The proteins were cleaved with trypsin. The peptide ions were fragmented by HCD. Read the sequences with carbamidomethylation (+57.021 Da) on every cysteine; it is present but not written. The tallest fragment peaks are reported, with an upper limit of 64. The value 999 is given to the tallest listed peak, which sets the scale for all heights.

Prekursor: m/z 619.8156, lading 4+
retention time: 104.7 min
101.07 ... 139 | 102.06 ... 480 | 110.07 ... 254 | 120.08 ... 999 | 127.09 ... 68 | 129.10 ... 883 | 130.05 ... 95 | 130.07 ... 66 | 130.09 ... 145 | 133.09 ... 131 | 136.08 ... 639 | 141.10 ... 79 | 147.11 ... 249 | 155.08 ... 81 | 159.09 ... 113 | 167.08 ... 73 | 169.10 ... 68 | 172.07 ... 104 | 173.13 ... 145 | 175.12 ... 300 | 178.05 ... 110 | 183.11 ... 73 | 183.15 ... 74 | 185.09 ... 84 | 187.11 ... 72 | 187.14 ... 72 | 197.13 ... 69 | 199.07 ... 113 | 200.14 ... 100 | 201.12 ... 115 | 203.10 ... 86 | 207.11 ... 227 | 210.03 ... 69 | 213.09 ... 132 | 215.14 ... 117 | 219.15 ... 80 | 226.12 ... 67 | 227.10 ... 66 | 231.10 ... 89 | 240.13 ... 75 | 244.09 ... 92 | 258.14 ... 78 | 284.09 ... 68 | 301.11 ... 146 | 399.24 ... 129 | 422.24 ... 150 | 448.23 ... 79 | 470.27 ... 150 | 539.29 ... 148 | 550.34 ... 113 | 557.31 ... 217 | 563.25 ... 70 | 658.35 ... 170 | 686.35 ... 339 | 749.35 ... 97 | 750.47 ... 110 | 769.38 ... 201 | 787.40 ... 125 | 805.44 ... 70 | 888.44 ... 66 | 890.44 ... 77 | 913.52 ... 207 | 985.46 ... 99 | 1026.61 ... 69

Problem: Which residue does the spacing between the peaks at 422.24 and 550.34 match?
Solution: The gap is 128.10, which matches lysine (K), residue mass 128.09.

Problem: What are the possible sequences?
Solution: RLEASETESFGNEIYTVKFQK [99%]

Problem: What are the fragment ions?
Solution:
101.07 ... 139 imm. Q | 102.06 ... 480 imm. E | 110.07 ... 254 n/a | 120.08 ... 999 imm. F | 127.09 ... 68 b2-NH3++ | 129.10 ... 883 y1-H2O | 130.05 ... 95 n/a | 130.07 ... 66 n/a | 130.09 ... 145 y1-NH3 | 133.09 ... 131 n/a | 136.08 ... 639 imm. Y | 141.10 ... 79 n/a | 147.11 ... 249 y1 | 155.08 ... 81 n/a | 159.09 ... 113 n/a | 167.08 ... 73 n/a | 169.10 ... 68 n/a | 172.07 ... 104 internal-GN | 173.13 ... 145 internal-TV-CO | 175.12 ... 300 n/a | 178.05 ... 110 n/a | 183.11 ... 73 internal-TV-H2O | 183.15 ... 74 n/a | 185.09 ... 84 n/a | 187.11 ... 72 n/a | 187.14 ... 72 n/a | 197.13 ... 69 n/a | 199.07 ... 113 n/a | 200.14 ... 100 n/a | 201.12 ... 115 internal-TV | 203.10 ... 86 internal-ET-CO | 207.11 ... 227 n/a | 210.03 ... 69 n/a | 213.09 ... 132 internal-ET-H2O | 215.14 ... 117 n/a | 219.15 ... 80 n/a | 226.12 ... 67 n/a | 227.10 ... 66 n/a | 231.10 ... 89 internal-ET | 240.13 ... 75 n/a | 244.09 ... 92 internal-NE | 258.14 ... 78 y2-NH3 | 284.09 ... 68 n/a | 301.11 ... 146 internal-GNE | 399.24 ... 129 b3 | 422.24 ... 150 y3 | 448.23 ... 79 n/a | 470.27 ... 150 b4 | 539.29 ... 148 b5-H2O | 550.34 ... 113 y4 | 557.31 ... 217 b5 | 563.25 ... 70 n/a | 658.35 ... 170 a6 | 686.35 ... 339 b6 | 749.35 ... 97 n/a | 750.47 ... 110 n/a | 769.38 ... 201 b7-H2O | 787.40 ... 125 b7 | 805.44 ... 70 n/a | 888.44 ... 66 n/a | 890.44 ... 77 n/a | 913.52 ... 207 y7 | 985.46 ... 99 b9-H2O | 1026.61 ... 69 y8

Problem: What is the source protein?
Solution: mRNA cap guanine-N(7) methyltransferase (RNMT, O43148), residues 327 to 347.

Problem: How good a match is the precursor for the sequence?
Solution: The deviation from the calculated m/z of 619.8143 is +2.1 ppm.